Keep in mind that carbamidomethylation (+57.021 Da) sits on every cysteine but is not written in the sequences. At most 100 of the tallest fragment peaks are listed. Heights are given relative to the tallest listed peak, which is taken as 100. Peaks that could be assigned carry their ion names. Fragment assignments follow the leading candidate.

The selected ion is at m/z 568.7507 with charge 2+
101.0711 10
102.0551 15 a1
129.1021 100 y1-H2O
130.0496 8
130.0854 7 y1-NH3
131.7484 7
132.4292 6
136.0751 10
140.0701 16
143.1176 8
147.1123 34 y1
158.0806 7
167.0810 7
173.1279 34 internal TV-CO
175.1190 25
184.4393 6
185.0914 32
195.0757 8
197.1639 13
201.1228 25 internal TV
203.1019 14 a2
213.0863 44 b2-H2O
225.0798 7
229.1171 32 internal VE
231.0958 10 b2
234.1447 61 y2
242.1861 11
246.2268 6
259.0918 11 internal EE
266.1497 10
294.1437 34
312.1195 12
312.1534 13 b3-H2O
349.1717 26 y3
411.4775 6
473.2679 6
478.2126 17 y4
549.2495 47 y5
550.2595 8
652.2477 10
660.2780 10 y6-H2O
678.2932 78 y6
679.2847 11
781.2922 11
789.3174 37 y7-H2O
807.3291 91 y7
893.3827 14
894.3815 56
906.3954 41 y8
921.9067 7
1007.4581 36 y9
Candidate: ETVEEAEDSK
Posterior probability: 0.99
PTMs: none | Formula: C45H73N11O23 | Protein: Myosin-2 heavy chain (mhcA, P08799) | Position in protein: 1909-1918 | Measured neutral mass: 1135.487 Da | Stretches of unproven order: none

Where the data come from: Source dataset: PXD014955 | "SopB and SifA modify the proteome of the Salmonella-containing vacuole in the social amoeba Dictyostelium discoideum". The study covers Dictyostelium discoideum and Salmonella enterica subsp. enterica serovar Typhimurium str. 14028S. Proteins were proteolysed with trypsin. Setup: Q Exactive, HCD.